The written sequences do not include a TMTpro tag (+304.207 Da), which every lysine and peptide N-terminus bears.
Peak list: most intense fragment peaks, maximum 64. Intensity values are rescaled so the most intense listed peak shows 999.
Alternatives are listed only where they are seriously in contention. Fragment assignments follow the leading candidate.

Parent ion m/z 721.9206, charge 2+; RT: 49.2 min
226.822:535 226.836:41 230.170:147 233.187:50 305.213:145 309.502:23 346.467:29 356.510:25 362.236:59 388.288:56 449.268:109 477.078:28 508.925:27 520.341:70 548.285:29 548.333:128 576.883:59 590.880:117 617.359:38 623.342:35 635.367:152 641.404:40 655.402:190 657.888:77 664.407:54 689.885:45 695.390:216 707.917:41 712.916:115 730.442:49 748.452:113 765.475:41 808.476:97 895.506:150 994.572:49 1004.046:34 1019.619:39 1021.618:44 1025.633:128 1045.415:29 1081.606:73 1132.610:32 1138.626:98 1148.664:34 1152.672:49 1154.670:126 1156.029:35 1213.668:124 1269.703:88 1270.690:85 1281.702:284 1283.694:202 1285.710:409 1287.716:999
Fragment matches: y(3) 695.390, y(4) 808.476, y(5) 895.506, y(6) 994.572, y(7) 1081.606, b(1) 362.236, b(2) 449.268, b(3) 548.333, b(4) 635.367, b(5) 748.452, b(6)^2 590.880, b(7)^2 655.402, b(4)-18 617.359, b(5)-18 730.442, a(3) 520.341, prec-18^2 712.916, intact tag 305.213
Ranking:
1. GSVSLKED [99%]
Molecular formula: C50[13C]14H109N11[15N]4O21; Precursor error: -0.5 ppm

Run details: Protease for the digest: trypsin. Which instrument? Orbitrap Fusion Lumos.